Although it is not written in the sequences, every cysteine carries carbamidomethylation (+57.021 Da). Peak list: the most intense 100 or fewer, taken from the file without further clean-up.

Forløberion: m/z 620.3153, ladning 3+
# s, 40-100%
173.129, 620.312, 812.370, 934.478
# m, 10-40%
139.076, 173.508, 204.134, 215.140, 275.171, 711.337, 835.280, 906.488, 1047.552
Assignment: SLADRPFFITGESYAGK (probable)
Mods: none | Monoisotopic mass: 1857.9261 Da | Intensity explained: 90% | Protein: Carboxypeptidase (CHLRE_01g011300v5, A0A2K3E5K9) | Location: 177-193 | Observed mass: 1857.924 Da | Residues the ladder does not order: S1-F8, G11-Y14, G16-K17
Matched peaks:
204.13  y_2
275.17  y_3
711.34  y_7
812.37  y_8
934.48  b_8
1047.55  b_9
173.13  a_2
906.49  a_8
620.31  parent(3+)
215.14  int(IT)

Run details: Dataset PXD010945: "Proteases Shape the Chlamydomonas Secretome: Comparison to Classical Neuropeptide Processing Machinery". Sample source (organism): Chlamydomonas reinhardtii. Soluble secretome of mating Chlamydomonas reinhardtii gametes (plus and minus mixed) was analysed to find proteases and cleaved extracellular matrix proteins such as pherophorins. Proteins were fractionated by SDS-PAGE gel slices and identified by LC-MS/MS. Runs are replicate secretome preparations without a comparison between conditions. Experimental condition: material: soluble secretome of mating gametes; extract: SDS-PAGE gel slice, tryptic digest. The digesting enzyme was trypsin. The instrument in this experiment was Orbitrap Fusion.